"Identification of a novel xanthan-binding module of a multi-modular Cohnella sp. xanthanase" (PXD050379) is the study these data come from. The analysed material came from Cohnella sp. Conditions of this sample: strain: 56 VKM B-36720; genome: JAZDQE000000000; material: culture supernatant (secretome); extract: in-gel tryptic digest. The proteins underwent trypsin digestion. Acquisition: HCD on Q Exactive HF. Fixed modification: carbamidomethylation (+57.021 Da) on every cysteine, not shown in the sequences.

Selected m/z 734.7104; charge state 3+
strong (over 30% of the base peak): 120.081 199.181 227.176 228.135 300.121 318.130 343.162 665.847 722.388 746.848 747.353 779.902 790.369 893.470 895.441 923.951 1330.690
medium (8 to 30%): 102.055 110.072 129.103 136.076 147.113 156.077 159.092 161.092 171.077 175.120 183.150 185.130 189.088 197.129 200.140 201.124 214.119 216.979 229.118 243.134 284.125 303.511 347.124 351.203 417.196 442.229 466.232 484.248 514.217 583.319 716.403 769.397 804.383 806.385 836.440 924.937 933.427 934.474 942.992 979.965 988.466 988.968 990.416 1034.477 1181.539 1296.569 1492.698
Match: ILEGPISPVDFTEEDDAAKR [90%]
Theoretical neutral mass: 2201.0852 Da; Precursor mass error: +11.0 ppm; Bonds covered: 11 of 19; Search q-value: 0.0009; Residues the ladder does not order: P5-I6, P8-V9, E14-K19
Peaks accounted for:
175.120  y1
804.383  y7
933.427  y8
1034.477  y9
1181.539  y10
1296.569  y11
1492.698  y13
746.848  y13 2+
790.369  y14 2+
895.441  y16 2+
923.951  y17 2+
988.466  y18 2+
227.176  b2
979.965  y18-NH3 2+
199.181  a2
284.125  int(EGP)
102.055  E immonium
120.081  F immonium
747.353  y13 2+ isotope
988.968  y18 2+ isotope